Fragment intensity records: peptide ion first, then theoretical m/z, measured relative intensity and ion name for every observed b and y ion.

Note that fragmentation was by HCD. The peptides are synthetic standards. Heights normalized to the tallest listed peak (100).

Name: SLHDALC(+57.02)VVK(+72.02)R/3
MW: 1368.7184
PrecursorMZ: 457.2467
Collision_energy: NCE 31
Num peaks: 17
175.119 28 y1
188.121 1 y2++
201.123 1 b2
227.108 1 b4++
237.655 11 y3++
262.627 1 b5++
319.169 3 b6++
338.182 4 b3
375.235 34 y2
453.209 10 b4
474.303 100 y3
524.246 32 b5
573.372 68 y4
585.308 3 y9++
637.330 35 b6
917.524 1 y7
1169.609 1 y9

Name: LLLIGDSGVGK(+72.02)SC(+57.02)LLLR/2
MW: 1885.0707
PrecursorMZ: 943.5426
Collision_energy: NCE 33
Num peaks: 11
175.119 15 y1
227.175 100 b2
288.203 6 y2
340.259 40 b3
401.287 7 y3
453.344 2 b4
514.371 4 y4
625.392 1 b6
1018.571 11 y8
1174.661 14 y10
1433.742 23 y13

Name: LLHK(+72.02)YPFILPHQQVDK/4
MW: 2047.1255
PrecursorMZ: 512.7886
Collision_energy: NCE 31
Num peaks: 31
147.113 100 y1
181.108 2 y3++
227.175 11 b2
243.143 1 b5+++
262.140 16 y2
282.679 2 b4++
322.179 2 y8+++
361.208 1 y3
362.211 4 b8+++
364.211 20 b5++
377.696 26 y6++
412.737 11 b6++
426.222 80 y7++
432.257 4 b10+++
482.764 12 y8++
486.271 2 b7++
489.267 6 y4
539.306 16 y9++
562.307 1 y13+++
564.350 21 b4
612.840 3 y10++
617.325 19 y5
645.688 2 y15+++
661.367 9 y11++
727.414 37 b5
754.384 15 y6
842.956 2 y13++
851.437 76 y7
964.521 16 y8
971.535 10 b7
1077.605 4 y9

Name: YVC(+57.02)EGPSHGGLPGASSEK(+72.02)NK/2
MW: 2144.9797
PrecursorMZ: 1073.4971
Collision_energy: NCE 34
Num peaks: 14
147.113 5 y1
261.156 31 y2
263.139 7 b2
461.272 33 y3
590.314 11 y4
677.341 33 y13++
677.346 33 y5
764.378 15 y6
862.416 9 y17++
892.437 10 y8
987.399 11 b9
989.490 100 y9
1044.420 14 b10
1216.617 24 y12

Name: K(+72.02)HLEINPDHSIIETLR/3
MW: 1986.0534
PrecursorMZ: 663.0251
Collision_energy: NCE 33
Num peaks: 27
175.119 29 y1
288.203 18 y2
338.182 100 b2
389.251 10 y3
451.266 22 b3
452.748 3 b7++
484.780 23 y8++
518.293 15 y4
578.791 10 b9++
580.309 26 b4
590.820 23 y10++
622.307 10 b10++
631.377 41 y5
647.841 11 y11++
693.393 14 b5
704.383 10 y12++
735.391 5 b12++
744.461 34 y6
768.904 9 y13++
807.436 37 b6
825.446 24 y14++
831.493 80 y7
893.976 8 y15++
968.552 29 y8
1019.516 30 b8
1083.579 9 y9
1180.632 21 y10

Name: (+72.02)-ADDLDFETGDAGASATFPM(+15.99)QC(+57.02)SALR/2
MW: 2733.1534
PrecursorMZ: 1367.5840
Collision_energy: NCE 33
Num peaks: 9
175.119 22 y1
288.203 12 y2
446.272 11 y4
978.450 100 y8
1125.518 27 y9
1226.566 17 y10
1384.635 35 y12
1455.672 11 y13
1512.693 11 y14

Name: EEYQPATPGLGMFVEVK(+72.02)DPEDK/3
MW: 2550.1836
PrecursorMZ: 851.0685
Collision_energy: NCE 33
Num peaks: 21
147.113 14 y1
259.092 21 b2
262.140 23 y2
402.193 3 y6++
422.156 5 b3
451.727 3 y7++
488.235 100 y4
550.214 7 b4
603.262 25 y5
803.378 30 y6
819.352 14 b7
866.927 11 y15++
902.447 27 y7
1031.489 39 y8
1032.485 17 b18++
1130.558 28 y9
1274.572 7 b12
1277.626 19 y10
1421.641 3 b13
1465.688 6 y12
1732.846 3 y15